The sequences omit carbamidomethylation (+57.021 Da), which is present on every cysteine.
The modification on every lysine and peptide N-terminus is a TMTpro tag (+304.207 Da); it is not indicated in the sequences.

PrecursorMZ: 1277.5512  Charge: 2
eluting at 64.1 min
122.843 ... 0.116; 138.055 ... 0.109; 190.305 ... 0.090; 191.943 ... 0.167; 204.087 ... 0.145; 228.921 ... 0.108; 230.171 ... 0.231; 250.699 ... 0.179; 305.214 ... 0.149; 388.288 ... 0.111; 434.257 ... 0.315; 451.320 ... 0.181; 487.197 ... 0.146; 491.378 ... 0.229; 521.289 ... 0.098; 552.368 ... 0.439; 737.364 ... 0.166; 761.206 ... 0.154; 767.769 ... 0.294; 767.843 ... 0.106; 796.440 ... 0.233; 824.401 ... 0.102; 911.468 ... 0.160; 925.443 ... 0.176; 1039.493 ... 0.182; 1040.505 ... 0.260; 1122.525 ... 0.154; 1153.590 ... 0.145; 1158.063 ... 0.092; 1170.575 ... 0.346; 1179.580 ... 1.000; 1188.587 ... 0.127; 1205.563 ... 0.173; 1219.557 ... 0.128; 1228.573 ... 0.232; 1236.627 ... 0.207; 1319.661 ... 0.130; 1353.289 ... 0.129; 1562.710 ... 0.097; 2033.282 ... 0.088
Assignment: ESSESTNT(+79.97)T(+79.97)IEDEDTK [95%]
Modifications: phosphorylation on T8 and phosphorylation on T9
Elemental formula: C85[13C]14H164N20[15N]4O49P2
Calculated mass: 2553.0905 Da
Error: -1.1 ppm
Share of listed intensity explained: 42%
Backbone bonds with an ion: 12 of 15
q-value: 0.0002
Taxon: Mus musculus
Order not fixed by the main ion series: S3-E4, E13-D14
Marked peaks: 305.214: tag ion; 434.257: b1; 451.320: y1; 521.289: b2; 552.368: y2; 737.364: b4; 796.440: y4; 824.401: b5; 911.468: y5; 925.443: b6; 1039.493: b7; 1040.505: y6; 1122.525: b8-H3PO4; 1153.590: y7; 1228.573: precursor-H3PO4 2+; 1236.627: y8-H3PO4

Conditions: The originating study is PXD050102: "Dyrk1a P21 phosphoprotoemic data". organism=Mus musculus. Digestion was done with trypsin. Mass spectrometer: Orbitrap Fusion. Fragmentation method: HCD.